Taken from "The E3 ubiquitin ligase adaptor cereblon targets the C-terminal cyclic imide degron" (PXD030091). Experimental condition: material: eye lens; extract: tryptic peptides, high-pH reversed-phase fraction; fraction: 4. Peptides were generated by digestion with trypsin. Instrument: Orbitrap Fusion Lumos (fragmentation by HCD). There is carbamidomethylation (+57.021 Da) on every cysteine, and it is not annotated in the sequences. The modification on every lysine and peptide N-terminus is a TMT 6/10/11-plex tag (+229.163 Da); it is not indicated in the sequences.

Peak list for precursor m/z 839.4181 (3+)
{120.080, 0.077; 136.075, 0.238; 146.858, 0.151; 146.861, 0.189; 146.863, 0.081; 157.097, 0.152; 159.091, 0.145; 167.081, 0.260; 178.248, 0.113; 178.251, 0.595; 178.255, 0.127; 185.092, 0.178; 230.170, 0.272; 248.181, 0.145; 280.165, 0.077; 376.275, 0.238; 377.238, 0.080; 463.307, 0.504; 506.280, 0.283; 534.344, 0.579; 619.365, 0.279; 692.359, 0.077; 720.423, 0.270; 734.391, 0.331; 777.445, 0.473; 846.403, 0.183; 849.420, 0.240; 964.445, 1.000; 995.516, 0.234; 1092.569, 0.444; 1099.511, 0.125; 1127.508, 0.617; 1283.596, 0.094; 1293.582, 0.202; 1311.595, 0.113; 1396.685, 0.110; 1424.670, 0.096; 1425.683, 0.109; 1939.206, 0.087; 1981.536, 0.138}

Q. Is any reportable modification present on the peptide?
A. Yes, the peptide is modified: deamidation on N4.

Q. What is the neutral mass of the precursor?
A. It is 2515.232 Da, since (m/z − 1.00728) × 3 gives that value.

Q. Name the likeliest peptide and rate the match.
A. FELN(+0.98)DDYPSLPSMGWASK (prob. 0.99)

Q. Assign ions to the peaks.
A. 120.080 imm. F, 136.075 imm. Y, 157.097 internal PS-CO, 159.091 imm. W, 167.081 internal PS-H2O, 185.092 internal PS, 230.170 tag ion, 376.275 y1, 377.238 b1, 463.307 y2, 506.280 b2, 534.344 y3, 619.365 b3, 720.423 y4, 734.391 b4, 777.445 y5, 849.420 b5, 964.445 b6, 995.516 y7, 1092.569 y8, 1099.511 a7, 1127.508 b7, 1283.596 a9, 1293.582 b9-H2O, 1311.595 b9, 1396.685 a10, 1424.670 b10, 1425.683 b10 isotope

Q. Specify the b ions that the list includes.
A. b1, b2, b3, b4, b5, b6, b7, b9 and b10.

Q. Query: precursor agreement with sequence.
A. Error in ppm: -0.9 (calculated m/z 839.4188).

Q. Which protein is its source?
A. Beta-crystallin A2 (CRYBA2, P26444, Bos taurus), residues 121 to 138.